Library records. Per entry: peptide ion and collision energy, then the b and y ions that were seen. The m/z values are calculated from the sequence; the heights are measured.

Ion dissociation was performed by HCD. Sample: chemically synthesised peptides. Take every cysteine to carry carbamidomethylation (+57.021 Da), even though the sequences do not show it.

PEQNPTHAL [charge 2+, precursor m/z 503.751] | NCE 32
132.102	250	y1
203.139	200	y2
227.103	999	b2
269.653	40	y5++
340.198	699	y3
355.161	420	b3
402.685	849	b7++
438.204	330	b8++
441.246	120	y4
469.204	480	b4
538.298	929	y5
652.341	400	y6
667.305	470	b6
804.363	100	b7
875.401	70	b8
909.442	490	y8

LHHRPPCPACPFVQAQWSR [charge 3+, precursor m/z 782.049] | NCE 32
175.119	170	y1
251.150	460	b2
388.209	80	b3
449.727	70	b7++
533.772	110	b9++
544.310	80	b4
559.791	70	y9++
613.787	70	b10++
647.326	80	y5
775.385	170	y6
874.453	160	y7
900.919	150	y15++
978.970	110	y16++
1021.521	90	y8
1047.499	999	y17++
1066.536	80	b9
1118.574	519	y9
1278.605	120	y10
1446.695	90	y12

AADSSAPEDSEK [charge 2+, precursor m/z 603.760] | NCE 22
143.081	250	b2
258.108	240	b3
345.140	210	b4
432.173	90	b5
503.210	290	b6
532.723	150	y10++
704.310	999	y6
775.347	390	y7
862.379	440	y8
949.411	230	y9
1064.438	430	y10

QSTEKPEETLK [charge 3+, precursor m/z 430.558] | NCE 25
147.113	310	y1
216.098	80	b2
260.197	30	y2
358.695	549	y6++
361.245	130	y3
422.742	899	y7++
487.264	350	y8++
490.287	140	y4
537.787	999	y9++
572.280	120	b10++
581.304	490	y10++
619.330	110	y5
671.336	20	b6
716.383	729	y6
844.477	80	y7

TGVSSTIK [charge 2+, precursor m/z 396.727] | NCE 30
147.113	190	y1
159.076	460	b2
258.145	70	b3
260.197	190	y2
317.692	10	y6++
345.177	20	b4
361.245	90	y3
432.209	20	b5
448.277	150	y4
535.309	999	y5
634.377	430	y6
691.398	629	y7